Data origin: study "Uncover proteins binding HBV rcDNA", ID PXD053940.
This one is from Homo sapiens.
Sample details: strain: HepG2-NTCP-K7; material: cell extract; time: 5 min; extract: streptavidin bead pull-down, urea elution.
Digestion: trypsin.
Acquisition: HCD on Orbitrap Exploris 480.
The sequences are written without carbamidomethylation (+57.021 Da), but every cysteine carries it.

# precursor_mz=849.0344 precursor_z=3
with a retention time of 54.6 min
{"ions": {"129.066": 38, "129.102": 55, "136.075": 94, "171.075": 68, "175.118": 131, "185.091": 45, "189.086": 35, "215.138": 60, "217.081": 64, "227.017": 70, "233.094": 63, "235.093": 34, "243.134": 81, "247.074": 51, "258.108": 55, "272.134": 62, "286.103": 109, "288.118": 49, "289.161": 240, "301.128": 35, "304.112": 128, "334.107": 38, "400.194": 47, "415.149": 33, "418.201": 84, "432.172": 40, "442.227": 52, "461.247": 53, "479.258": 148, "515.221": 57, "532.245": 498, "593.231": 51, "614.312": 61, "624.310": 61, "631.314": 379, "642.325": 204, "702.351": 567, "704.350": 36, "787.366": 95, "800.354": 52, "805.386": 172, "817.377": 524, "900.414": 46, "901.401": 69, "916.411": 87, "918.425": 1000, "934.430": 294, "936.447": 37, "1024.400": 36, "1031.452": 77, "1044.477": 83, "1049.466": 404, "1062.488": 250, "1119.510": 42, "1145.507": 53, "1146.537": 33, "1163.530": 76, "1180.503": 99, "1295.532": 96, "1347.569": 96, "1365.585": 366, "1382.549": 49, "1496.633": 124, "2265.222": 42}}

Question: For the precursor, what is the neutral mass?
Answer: Multiplying (m/z − 1.00728) by 3 gives a neutral mass of 2544.081 Da.

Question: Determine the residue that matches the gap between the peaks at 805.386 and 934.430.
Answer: Gap: 129.044 | Match: glutamate (E) | Residue mass: 129.043

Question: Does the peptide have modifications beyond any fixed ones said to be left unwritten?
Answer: No, none to report.

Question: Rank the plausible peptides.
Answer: ELVHYYEQTSDMMTDAVNENR (prob. 99%)

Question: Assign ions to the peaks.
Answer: 175.118 [y_1], 289.161 [y_2], 418.201 [y_3], 532.245 [y_4], 631.314 [y_5], 702.351 [y_6], 817.377 [y_7], 918.425 [y_8], 1049.466 [y_9], 1180.503 [y_10], 1295.532 [y_11], 1382.549 [y_12], 243.134 [b_2], 479.258 [b_4], 642.325 [b_5], 805.386 [b_6], 934.430 [b_7], 1062.488 [b_8], 1163.530 [b_9], 1365.585 [b_11], 1496.633 [b_12], 272.134 [y_2-NH3], 400.194 [y_3-H2O], 515.221 [y_4-NH3], 800.354 [y_7-NH3], 900.414 [y_8-H2O], 901.401 [y_8-NH3], 1031.452 [y_9-H2O], 461.247 [b_4-H2O], 624.310 [b_5-H2O], 916.411 [b_7-H2O], 1044.477 [b_8-H2O], 1347.569 [b_11-H2O], 215.138 [a_2], 171.075 [internal TS-H2O], 189.086 [internal TS], 217.081 [internal TD], 233.094 [internal MT], 247.074 [internal DM], 258.108 [internal EQ], 286.103 [internal TSD-H2O], 288.118 [internal TDA], 301.128 [internal HY], 304.112 [internal TSD], 334.107 [internal SDM], 432.172 [internal QTSD], 593.231 [internal HYYE], 136.075 [imm. Y]

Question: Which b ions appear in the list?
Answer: b2, b4, b5, b6, b7, b8, b9, b11 and b12.

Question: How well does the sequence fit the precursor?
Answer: Computed m/z 849.0372, giving -3.3 ppm error.